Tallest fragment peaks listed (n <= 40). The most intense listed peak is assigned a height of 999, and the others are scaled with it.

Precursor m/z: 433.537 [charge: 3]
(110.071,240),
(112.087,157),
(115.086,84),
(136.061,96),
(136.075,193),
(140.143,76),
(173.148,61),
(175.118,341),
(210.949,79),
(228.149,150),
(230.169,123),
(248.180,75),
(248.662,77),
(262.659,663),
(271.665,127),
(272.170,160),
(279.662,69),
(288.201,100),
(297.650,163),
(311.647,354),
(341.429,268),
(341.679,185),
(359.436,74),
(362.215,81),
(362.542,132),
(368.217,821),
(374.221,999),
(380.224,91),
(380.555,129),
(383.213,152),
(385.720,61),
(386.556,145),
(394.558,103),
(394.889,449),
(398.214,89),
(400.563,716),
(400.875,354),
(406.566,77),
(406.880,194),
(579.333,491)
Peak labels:
m/z 579.333: y5
m/z 311.647: b3-H3PO4++
m/z 400.875: precursor-H3PO4+++
m/z 175.118: y1
m/z 110.071: imm(H)
m/z 112.087: imm(R-NH3)
m/z 383.213: y3
m/z 228.149: b2-H3PO4++
m/z 230.169: cleaved tag
Candidate: [TMT6plex]-S[Phospho]RS[Phospho]PVHAR
Conf.: secure, 99%
PTMs: a TMT 6/10/11-plex tag on the N-terminus, phosphorylation on S1 and phosphorylation on S3
Chemical formula: C45[13C]4H86N17[15N]O19P2
Monoisotopic mass: 1297.5896 Da
Protein match: Nuclear receptor coactivator 5 isoform X1 (ncoa5, A0A8M2BDI8)
Stretches of unproven order: S1-S3, P4-V5, H6-A7

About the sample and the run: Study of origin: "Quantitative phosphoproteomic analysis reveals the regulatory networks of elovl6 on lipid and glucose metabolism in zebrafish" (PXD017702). The sample originates from Danio rerio. Recorded for this sample: material: liver; extract: IMAC phosphopeptide enrichment; tmt mix: wild type and elovl6 knockout livers. The sample was digested using trypsin. The spectra come from Q Exactive Plus, and fragmentation was by HCD.